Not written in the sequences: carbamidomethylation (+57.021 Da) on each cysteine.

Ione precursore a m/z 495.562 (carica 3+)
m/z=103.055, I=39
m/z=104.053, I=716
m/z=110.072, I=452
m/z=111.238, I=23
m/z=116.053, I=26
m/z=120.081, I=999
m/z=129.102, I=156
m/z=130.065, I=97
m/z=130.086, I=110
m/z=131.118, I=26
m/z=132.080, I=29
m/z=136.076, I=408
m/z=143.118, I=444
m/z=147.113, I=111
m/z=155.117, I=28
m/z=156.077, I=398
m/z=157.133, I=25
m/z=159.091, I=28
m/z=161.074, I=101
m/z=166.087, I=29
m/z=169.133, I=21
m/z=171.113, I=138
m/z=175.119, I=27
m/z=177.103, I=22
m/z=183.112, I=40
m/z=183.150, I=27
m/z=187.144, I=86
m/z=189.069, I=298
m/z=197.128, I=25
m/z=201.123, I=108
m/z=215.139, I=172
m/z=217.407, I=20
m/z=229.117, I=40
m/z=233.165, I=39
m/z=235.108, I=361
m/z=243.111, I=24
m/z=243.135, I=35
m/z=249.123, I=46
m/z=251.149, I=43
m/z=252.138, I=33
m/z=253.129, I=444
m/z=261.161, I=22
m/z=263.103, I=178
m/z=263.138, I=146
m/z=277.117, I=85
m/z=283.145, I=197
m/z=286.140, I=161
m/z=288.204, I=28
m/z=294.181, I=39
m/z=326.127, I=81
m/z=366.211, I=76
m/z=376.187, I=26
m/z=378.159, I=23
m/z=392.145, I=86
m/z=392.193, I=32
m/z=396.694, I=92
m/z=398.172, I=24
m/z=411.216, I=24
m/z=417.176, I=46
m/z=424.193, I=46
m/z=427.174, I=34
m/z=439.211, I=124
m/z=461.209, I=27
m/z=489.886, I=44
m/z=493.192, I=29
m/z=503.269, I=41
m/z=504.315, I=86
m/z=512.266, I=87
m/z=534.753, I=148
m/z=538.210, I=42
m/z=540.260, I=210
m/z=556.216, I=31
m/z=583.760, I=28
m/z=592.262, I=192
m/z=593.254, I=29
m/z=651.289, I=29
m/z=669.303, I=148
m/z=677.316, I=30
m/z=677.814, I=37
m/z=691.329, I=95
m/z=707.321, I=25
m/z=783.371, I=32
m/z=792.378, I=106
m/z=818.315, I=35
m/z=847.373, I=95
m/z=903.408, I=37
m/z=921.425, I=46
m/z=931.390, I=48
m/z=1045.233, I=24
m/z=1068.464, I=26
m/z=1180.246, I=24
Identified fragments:
* 156.077 = y1 +H
* 253.129 = y2 +P
* 366.211 = y3 +I
* 503.269 = y4 +H
* 252.138 = y4^2+
* 691.329 = y6 +GM
* 792.378 = y7 +T
* 396.694 = y7^2+
* 921.425 = y8 +E
* 461.209 = y8^2+
* 534.753 = y9^2+ +F
* 592.262 = y10^2+ +D
* 677.316 = y12^2+ +GI
* 189.069 = b2 +MG
* 417.176 = b4 +ID
* 903.408 = y8-H2O
* 161.074 = a2
* 489.886 = parent-NH3^3+
* 143.118 = int. GI-CO
* 171.113 = int. GI
* 201.123 = int. ID-CO
* 229.117 = int. ID
* 235.108 = int. DF-CO
* 249.123 = int. FE-CO
* 251.149 = int. HI
* 263.103 = int. DF
* 277.117 = int. FE
* 286.140 = int. GID
* 326.127 = int. GMH
* 376.187 = int. IDF
* 392.145 = int. DFE
* 427.174 = int. TGMH
* 439.211 = int. GMHI
* 493.192 = int. DFET
* 104.053 = imm(M)
* 110.072 = imm(H)
* 120.081 = imm(F)
* 677.814 = y12^2+ isotope
Proposed peptide: MGIDFETGMHIPH
Est. probability: 99%
Molecular formula: C65H97N17O19S2; Monoisotopic mass: 1483.6588 Da; Explained intensity: 66%; Backbone bonds with an ion: 11 of 12; Order not shown by the fragments: G8-M9

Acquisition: Taxonomy: Homo sapiens. Peptides were fragmented with HCD.